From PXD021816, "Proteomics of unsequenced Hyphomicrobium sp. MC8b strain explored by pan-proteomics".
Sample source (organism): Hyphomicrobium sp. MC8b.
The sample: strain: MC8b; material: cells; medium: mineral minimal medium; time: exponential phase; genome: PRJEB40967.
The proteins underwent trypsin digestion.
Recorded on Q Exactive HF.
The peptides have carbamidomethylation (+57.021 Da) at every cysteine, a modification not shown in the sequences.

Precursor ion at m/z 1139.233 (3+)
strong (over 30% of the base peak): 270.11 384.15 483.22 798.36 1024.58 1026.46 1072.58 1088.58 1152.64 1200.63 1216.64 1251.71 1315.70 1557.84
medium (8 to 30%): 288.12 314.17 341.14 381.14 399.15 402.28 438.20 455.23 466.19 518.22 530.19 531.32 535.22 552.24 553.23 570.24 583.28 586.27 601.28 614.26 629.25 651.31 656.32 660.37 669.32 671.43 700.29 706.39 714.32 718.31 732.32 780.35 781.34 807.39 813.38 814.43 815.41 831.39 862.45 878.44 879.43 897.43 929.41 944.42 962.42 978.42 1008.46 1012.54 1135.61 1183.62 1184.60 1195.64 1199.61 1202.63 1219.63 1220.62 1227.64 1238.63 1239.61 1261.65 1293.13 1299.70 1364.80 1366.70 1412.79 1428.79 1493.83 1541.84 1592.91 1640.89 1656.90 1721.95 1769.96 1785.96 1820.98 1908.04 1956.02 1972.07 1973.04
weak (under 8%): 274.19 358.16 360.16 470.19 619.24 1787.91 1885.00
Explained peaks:
1024.58,y9-CH4SO
1088.58,y9
483.22,int PGDNV
1216.64,y10
1152.64,y10-CH4SO
1251.71,y11-CH4SO
270.11,int PGD
384.15,int PGDN
1315.70,y11
1557.84,y13
1227.64,y22 2+
1721.95,y15-CH4SO
1493.83,y13-CH4SO
1785.96,y15
1364.80,y12-CH4SO
1428.79,y12
1908.04,y17-CH4SO
813.38,b8-H2O
714.32,b7-H2O
831.39,b8
1656.90,y14
1972.07,y17
1592.91,y14-CH4SO
583.28,b6-H2O
531.32,y4
1199.61,y10-NH3
878.44,y7
732.32,b7
402.28,y3
706.39,y12-NH3 2+
660.37,y5
601.28,b6
962.42,b9
944.42,b9-H2O
807.39,y6
314.17,b3
288.12,int EGT
1293.13,y23 2+
360.16,int EMV
274.19,y2
1885.00,y16
358.16,int T[Formyl]VE
Call: LAEGTEMVMPGDNVSVT[Formyl]VELVQPIAM[Oxidation]EEKVR (0.80) or something unlisted (0.20)
Neutral mass: 3414.677 Da